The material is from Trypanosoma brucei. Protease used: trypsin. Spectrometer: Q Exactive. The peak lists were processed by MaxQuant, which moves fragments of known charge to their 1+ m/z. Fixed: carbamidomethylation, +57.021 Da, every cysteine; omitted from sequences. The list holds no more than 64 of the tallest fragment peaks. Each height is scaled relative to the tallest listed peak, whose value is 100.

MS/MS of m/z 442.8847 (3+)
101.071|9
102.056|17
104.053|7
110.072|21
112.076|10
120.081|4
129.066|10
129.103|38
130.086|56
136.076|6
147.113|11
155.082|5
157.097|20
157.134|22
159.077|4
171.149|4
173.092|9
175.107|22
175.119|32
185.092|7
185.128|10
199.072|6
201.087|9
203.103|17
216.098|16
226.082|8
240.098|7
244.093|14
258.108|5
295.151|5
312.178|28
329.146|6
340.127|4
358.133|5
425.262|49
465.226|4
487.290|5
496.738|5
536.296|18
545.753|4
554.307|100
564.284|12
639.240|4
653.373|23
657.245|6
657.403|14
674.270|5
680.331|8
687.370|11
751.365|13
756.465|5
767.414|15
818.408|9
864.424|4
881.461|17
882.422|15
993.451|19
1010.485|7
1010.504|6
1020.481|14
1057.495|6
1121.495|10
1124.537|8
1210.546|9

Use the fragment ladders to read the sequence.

Since the precursor at m/z 442.8847 has charge 3+, its neutral mass is 1325.632 Da.

Series: y; read from: C-terminus; start: water plus a proton (19.018):
y1 175.119: +156.101 = R
y2 312.178: +137.059 = H
y3 425.262: +113.084 = L/I
y4 554.307: +129.045 = E
y5 653.373: +99.066 = V
y6 767.414: +114.041 = N
y7 881.461: +114.047 = N
y8 1010.504: +129.043 = E
y9 1124.537: +114.033 = N
From the final y ion to the full peptide (MH+): 202.10 = tentatively T + T

b ladder from the N-terminus, baseline proton = 1.007:
b2 203.103: +202.096 = a mass that would fit A + M, or T + T
b ion 674.270: +471.167 = a gap, left open

Combined: [202.096 Da]NENNVELHR. These steps give only the mass of each gap. I and L are not distinguished.

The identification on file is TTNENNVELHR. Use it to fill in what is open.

202.096 = TT (calculated 202.095)
Calculated mass 1325.632 Da; observed 1325.632 Da.

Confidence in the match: 99%
Peak assignments:
m/z 175.119: y1+
m/z 312.178: y2+
m/z 425.262: y3+
m/z 554.307: y4+
m/z 653.373: y5+
m/z 767.414: y6+
m/z 881.461: y7+
m/z 1010.504: y8+
m/z 1124.537: y9+
m/z 203.103: b2+
m/z 674.270: b6+
m/z 295.151: y2-NH3+
m/z 536.296: y4-H2O+
m/z 864.424: y7-NH3+
m/z 185.092: b2-H2O+
m/z 657.245: b6-NH3+
m/z 175.107: a2+
m/z 216.098: int. TN
m/z 226.082: int. NE-H2O
m/z 244.093: int. NE
m/z 102.056: immonium E
m/z 110.072: immonium H